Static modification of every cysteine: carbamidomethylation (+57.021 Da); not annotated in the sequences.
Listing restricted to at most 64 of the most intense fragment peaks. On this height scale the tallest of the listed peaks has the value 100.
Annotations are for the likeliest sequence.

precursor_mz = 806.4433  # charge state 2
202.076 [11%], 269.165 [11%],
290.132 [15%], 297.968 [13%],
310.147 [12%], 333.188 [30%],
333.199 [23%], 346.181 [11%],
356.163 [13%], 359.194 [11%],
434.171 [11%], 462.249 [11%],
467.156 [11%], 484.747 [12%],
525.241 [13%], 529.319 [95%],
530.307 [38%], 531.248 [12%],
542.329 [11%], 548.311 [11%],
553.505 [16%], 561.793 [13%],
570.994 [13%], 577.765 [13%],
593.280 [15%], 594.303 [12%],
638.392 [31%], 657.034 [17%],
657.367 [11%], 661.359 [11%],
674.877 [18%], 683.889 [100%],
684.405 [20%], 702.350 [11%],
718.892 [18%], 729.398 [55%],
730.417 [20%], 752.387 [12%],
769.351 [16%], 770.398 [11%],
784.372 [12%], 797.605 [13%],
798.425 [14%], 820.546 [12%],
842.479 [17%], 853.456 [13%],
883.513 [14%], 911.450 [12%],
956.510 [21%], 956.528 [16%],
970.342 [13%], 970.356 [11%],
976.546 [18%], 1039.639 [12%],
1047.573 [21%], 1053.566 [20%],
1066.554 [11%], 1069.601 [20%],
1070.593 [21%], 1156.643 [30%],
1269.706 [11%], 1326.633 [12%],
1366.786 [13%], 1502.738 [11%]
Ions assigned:
333.188 → y2 +WK
529.319 → y4 +PV
729.398 → y6 +AE
842.479 → y7 +L
956.528 → y8 +N
1069.601 → y9 +L
1156.643 → y10 +S
1269.706 → y11 +L
1366.786 → y12 +P
683.889 → y12 2+
770.398 → b8
674.877 → y12-H2O 2+
718.892 → y13-NH3 2+
752.387 → b8-H2O
1066.554 → b11-NH3
638.392 → internal PLSLNL
Putative peptide: TGSPLSLNLAEPVWK
Confidence: confident
Runners-up: none in contention
Formula: C74H118N18O22 | Calculated mass: 1610.8668 Da | Precursor error: +3.2 ppm | Cleavages seen: 9 of 14 | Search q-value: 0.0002 | Protein match: E3 ubiquitin-protein ligase HERC2 (HERC2, O95714) | Location: 4546-4560 | Measured neutral mass: 1610.872 Da | Order not fixed by the main ion series: T1-S3, A10-E11, P12-V13, W14-K15

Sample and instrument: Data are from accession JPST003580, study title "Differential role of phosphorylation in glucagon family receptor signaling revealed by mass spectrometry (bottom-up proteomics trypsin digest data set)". Taxonomy: Homo sapiens. Sample details: strain: FreeStyle 293-F; material: cells; treatment: biotinylated GCGR antagonist; dose: 1 µM; time: 10 min. The proteins underwent trypsin digestion.